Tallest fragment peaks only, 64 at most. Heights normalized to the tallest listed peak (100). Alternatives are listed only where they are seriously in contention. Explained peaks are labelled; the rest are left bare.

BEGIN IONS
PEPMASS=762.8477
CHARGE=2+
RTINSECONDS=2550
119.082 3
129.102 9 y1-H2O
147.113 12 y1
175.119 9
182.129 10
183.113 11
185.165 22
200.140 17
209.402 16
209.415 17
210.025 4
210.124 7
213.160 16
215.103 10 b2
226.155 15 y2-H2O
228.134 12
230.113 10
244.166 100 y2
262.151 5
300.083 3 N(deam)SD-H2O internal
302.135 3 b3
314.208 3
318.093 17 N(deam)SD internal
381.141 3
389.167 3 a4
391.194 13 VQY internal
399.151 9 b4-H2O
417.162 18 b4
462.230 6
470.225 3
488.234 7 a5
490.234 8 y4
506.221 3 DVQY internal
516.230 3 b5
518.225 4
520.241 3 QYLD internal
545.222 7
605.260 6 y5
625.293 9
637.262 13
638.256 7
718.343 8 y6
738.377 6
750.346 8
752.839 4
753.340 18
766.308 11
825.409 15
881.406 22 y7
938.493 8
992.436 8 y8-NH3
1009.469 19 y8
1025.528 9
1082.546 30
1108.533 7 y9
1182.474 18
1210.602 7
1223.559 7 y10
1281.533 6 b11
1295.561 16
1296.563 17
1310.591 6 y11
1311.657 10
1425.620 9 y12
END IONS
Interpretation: VN(deam)SDVQYLDMDPK
Posterior probability: 0.99
Chemical formula: C65H101N15O25S
Monoisotopic mass: 1523.6814 Da
Cleavages seen: 11 of 12
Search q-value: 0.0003
Organism: Synechocystis sp.
Neutral mass: 1523.681 Da

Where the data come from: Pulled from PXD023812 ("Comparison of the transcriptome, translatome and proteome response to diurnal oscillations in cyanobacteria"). Species: Synechocystis sp. PCC 6803 substr. GT-I. Conditions of this sample: strain: PCC 6803 substrain GT-I; material: cells; medium: BG-11; setting: turbidostat photobioreactor, artificial day-night light regime, 7% CO2. Digestion enzyme: trypsin. Setup: Q Exactive HF, HCD.